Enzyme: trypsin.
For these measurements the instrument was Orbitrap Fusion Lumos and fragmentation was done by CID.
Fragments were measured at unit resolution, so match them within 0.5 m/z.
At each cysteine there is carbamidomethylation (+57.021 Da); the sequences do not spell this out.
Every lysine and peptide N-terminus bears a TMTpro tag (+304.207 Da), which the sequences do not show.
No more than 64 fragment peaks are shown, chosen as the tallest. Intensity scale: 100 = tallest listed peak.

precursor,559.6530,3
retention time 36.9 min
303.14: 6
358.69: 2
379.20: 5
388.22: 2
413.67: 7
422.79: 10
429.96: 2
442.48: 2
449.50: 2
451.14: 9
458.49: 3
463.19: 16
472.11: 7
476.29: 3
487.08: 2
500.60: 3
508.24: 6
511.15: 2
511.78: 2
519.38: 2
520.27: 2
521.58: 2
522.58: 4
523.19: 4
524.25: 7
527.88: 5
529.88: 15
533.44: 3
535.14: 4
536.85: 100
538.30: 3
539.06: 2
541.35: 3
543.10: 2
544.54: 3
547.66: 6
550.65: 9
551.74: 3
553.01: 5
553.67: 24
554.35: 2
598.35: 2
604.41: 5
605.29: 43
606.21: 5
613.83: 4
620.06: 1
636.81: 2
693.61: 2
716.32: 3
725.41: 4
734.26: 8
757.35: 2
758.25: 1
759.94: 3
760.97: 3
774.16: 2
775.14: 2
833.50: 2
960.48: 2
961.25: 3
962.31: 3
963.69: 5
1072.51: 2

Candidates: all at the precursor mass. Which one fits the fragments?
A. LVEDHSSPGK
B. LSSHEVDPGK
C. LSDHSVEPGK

It's C: LSDHSVEPGK. Matched b and y ion counts: 10 for A, 9 for B and 14 for C.

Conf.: 0.99
Explained peaks:
b7^2	536.85
y3	605.29
prec-H2O^3	553.67
b6-H2O^2	463.19
b5^2	422.79
y1	451.14
y4	734.26
b6^2	472.11
y2	508.24
y3 M+1	606.21
b9^2	613.83
y4-H2O	716.32
b7	1072.51